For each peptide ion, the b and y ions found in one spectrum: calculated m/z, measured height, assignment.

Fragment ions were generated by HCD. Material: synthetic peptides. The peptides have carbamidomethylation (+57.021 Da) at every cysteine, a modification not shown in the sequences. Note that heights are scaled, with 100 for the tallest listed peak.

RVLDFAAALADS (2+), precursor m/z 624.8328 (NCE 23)
[106.050,4] (y1);
[221.077,25] (y2);
[292.114,17] (y3);
[369.261,2] (b3);
[387.219,13] (b7 2+);
[405.198,14] (y4);
[422.737,77] (b8 2+);
[476.235,7] (y5);
[479.279,100] (b9 2+);
[484.288,3] (b4);
[514.798,45] (b10 2+);
[547.272,3] (y6);
[572.311,8] (b11 2+);
[631.356,3] (b5);
[702.393,9] (b6);
[773.430,19] (b7);
[844.468,60] (b8);
[957.552,28] (b9);
[1028.589,16] (b10);
[1143.616,1] (b11)

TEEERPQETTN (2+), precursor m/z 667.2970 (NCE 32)
[133.061,82] (y1);
[231.098,100] (b2);
[234.108,64] (y2);
[335.156,14] (y3);
[500.223,22] (b8 2+);
[550.746,13] (b9 2+);
[592.257,24] (y5);
[645.284,57] (b5);
[845.411,19] (y7);
[870.395,44] (b7);
[999.438,88] (b8);
[1100.485,47] (b9);
[1103.496,61] (y9);
[1201.533,35] (b10)

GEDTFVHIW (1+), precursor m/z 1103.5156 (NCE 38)
[187.071,61] (b2);
[205.097,32] (y1);
[302.098,54] (b3);
[318.181,24] (y2);
[403.146,100] (b4);
[455.240,36] (y3);
[550.214,56] (b5);
[649.283,25] (b6);
[786.342,53] (b7)

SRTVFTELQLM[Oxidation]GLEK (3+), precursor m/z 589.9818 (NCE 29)
[147.113,11] (y1);
[244.140,1] (b2);
[276.155,7] (y2);
[345.188,1] (b3);
[346.690,3] (b6 2+);
[353.694,6] (y6 2+);
[389.239,2] (y3);
[411.211,9] (b7 2+);
[417.723,4] (y7 2+);
[444.257,14] (b4);
[446.261,18] (y4);
[467.753,6] (b8 2+);
[474.265,8] (y8 2+);
[531.783,2] (b9 2+);
[588.325,4] (b10 2+);
[591.325,24] (b5);
[593.296,32] (y5);
[692.373,18] (b6);
[706.380,57] (y6);
[762.903,2] (y13 2+);
[811.416,1] (b14 2+);
[821.415,100] (b7);
[834.439,39] (y7);
[934.499,18] (b8);
[947.523,15] (y8);
[1062.558,12] (b9);
[1076.566,3] (y9);
[1175.642,1] (b10)

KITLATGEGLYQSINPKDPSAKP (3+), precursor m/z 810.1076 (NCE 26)
[116.071,35] (y1);
[242.186,10] (b2);
[244.166,10] (y2);
[343.234,5] (b3);
[402.235,10] (y4);
[456.318,10] (b4);
[499.287,75] (y5);
[527.355,15] (b5);
[628.403,5] (b6);
[638.351,5] (b12 2+);
[681.867,10] (b13 2+);
[814.467,5] (b8);
[839.462,20] (y8);
[871.488,5] (b9);
[900.960,10] (y17 2+);
[951.484,20] (y18 2+);
[953.505,10] (y9);
[965.518,100] (b18 2+);
[984.572,15] (b10);
[987.002,10] (y19 2+);
[1014.044,5] (b19 2+);
[1043.544,10] (y20 2+);
[1057.560,10] (b20 2+);
[1093.079,40] (b21 2+);
[1094.068,35] (y21 2+);
[1147.636,15] (b11);
[1150.610,10] (y22 2+);
[1157.126,25] (b22 2+)

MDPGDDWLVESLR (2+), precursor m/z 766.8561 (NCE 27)
[175.119,2] (y1);
[247.075,4] (b2);
[375.235,3] (y3);
[504.278,7] (y4);
[603.346,8] (y5);
[643.822,100] (y11 2+);
[701.336,5] (y12 2+);
[716.430,7] (y6);
[817.282,1] (b7);
[902.509,7] (y7);
[930.366,1] (b8);
[1017.536,4] (y8);
[1132.563,2] (y9);
[1189.585,5] (y10);
[1286.638,8] (y11)

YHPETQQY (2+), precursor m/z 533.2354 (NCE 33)
[182.081,70] (y1);
[301.130,100] (b2);
[310.140,26] (y2);
[314.640,5] (b5 2+);
[378.669,10] (b6 2+);
[438.198,12] (y3);
[527.225,20] (b4);
[628.273,23] (b5);
[756.331,35] (b6);
[765.341,4] (y6);
[884.390,20] (b7)

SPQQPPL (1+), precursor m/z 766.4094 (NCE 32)
[185.092,5] (b2);
[229.155,24] (y2);
[313.151,7] (b3);
[326.207,100] (y3);
[441.209,28] (b4);
[454.266,1] (y4);
[538.262,4] (b5)

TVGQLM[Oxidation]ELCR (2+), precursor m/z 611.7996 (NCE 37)
[175.119,62] (y1);
[201.123,100] (b2);
[258.145,15] (b3);
[335.150,44] (y2);
[362.659,6] (y5 2+);
[386.203,6] (b4);
[419.202,6] (y6 2+);
[448.234,53] (y3);
[577.276,85] (y4);
[724.312,65] (y5);
[837.396,56] (y6);
[965.454,9] (y7);
[1022.476,82] (y8)

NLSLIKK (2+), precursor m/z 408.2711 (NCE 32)
[147.113,18] (y1);
[228.134,31] (b2);
[275.208,52] (y2);
[294.708,3] (y5 2+);
[315.166,5] (b3);
[351.250,9] (y6 2+);
[388.292,20] (y3);
[428.250,1] (b4);
[501.376,16] (y4);
[588.408,100] (y5);
[701.492,12] (y6)

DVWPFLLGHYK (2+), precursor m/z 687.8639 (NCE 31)
[147.113,3] (y1);
[215.103,8] (b2);
[310.176,5] (y2);
[401.182,4] (b3);
[439.250,2] (y7 2+);
[447.235,6] (y3);
[487.777,27] (y8 2+);
[498.235,1] (b4);
[504.257,13] (y4);
[580.816,12] (y9 2+);
[617.341,13] (y5);
[730.425,17] (y6);
[877.493,15] (y7);
[974.546,100] (y8);
[1160.625,10] (y9)

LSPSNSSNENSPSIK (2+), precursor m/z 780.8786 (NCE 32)
[147.113,8] (y1);
[201.123,5] (b2);
[260.197,3] (y2);
[298.176,1] (b3);
[347.229,2] (y3);
[444.282,22] (y4);
[531.314,8] (y5);
[588.778,1] (y11 2+);
[632.294,2] (y12 2+);
[645.357,8] (y6);
[680.821,100] (y13 2+);
[724.337,13] (y14 2+);
[774.399,7] (y7);
[888.442,10] (y8);
[975.474,17] (y9);
[1062.506,17] (y10);
[1176.549,15] (y11);
[1263.581,17] (y12);
[1360.634,9] (y13)

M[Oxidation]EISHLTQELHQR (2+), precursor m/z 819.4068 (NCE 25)
[624.826,33] (y10 2+);
[681.368,33] (y11 2+);
[810.422,100] (y6);
[911.469,67] (y7);
[1024.553,33] (y8);
[1248.644,33] (y10)